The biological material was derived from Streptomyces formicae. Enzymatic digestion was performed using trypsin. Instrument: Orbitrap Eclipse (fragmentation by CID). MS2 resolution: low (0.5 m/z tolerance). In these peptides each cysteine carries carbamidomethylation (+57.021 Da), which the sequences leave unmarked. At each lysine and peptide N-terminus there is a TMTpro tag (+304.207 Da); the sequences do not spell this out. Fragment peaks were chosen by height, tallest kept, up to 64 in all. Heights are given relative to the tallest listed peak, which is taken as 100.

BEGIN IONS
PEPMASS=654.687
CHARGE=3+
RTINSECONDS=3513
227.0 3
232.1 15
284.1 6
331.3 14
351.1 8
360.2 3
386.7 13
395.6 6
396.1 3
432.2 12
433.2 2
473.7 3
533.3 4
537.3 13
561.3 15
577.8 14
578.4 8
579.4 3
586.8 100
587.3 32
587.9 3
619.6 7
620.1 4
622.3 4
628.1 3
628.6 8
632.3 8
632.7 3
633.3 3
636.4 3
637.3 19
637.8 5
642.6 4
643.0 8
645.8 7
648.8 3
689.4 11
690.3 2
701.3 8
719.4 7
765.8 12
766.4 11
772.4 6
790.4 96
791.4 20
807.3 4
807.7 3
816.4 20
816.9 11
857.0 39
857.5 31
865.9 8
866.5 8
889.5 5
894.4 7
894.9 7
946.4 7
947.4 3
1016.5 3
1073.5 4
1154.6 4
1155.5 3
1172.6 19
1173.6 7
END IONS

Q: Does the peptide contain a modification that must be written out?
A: No.

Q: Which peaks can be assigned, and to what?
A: 232.1: y2 | 331.3: y3 | 432.2: y4 | 561.3: y5 | 689.4: y6 | 889.5: y8 | 946.4: y9 | 473.7: y9++ | 622.3: y12++ | 533.3: b2 | 632.3: b3 | 719.4: b4 | 1016.5: b7 | 1073.5: b8 | 537.3: b8++ | 637.3: b10++ | 765.8: b12++ | 816.4: b13++ | 894.4: b15++ | 628.6: b10-H2O++ | 857.0: b14-H2O++ | 577.8: b9-H2O++ or y11-H2O++ | 586.8: y11++ or b9++ | 790.4: y7 or b5 | 1172.6: y11 or b9 | 433.2: y4 isotope | 690.3: y6 isotope | 947.4: y9 isotope

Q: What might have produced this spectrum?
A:
* VEVSAPEGVTQETVGR (confidence 0.99)

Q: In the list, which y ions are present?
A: y2, y3, y4, y5, y6, y8, y9 and y12.